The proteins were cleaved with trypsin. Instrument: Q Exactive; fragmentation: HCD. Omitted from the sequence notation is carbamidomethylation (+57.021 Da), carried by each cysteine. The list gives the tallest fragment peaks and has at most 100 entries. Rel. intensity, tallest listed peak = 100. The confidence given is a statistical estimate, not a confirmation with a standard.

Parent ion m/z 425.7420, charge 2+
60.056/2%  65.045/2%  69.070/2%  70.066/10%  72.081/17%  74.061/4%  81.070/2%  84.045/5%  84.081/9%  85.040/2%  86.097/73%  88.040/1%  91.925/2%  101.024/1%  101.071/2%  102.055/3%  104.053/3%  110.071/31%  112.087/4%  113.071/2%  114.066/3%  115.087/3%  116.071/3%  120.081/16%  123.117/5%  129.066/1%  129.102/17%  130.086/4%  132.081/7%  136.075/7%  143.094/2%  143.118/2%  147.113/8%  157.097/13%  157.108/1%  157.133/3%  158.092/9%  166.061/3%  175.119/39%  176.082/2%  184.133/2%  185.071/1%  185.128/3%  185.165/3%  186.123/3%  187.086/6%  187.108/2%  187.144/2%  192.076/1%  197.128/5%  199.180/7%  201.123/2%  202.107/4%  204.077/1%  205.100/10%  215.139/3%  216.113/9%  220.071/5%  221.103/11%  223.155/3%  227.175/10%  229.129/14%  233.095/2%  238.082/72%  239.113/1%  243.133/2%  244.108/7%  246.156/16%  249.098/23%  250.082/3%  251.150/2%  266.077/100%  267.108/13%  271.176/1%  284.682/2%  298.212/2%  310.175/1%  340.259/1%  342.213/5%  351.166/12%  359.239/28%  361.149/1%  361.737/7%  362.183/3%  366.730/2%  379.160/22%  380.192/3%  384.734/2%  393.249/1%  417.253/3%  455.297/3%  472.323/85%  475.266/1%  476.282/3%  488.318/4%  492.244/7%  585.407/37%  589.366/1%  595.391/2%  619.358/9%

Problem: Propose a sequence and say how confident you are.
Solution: SYAGLIAR, highly likely, 90%

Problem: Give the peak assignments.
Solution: 175.119 (y1); 246.156 (y2); 359.239 (y3); 472.323 (y4); 379.160 (b4); 492.244 (b5); 157.108 (y1-H2O); 158.092 (y1-NH3); 229.129 (y2-NH3); 342.213 (y3-NH3); 455.297 (y4-NH3); 361.149 (b4-H2O); 351.166 (a4); 298.212 (internal LIA); 86.097 (immonium L/I); 112.087 (immonium R-NH3); 136.075 (immonium Y)

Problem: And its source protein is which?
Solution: Chromosome partition protein Smc (smc, I4BV06, Acetomicrobium mobile), residues 400 to 407.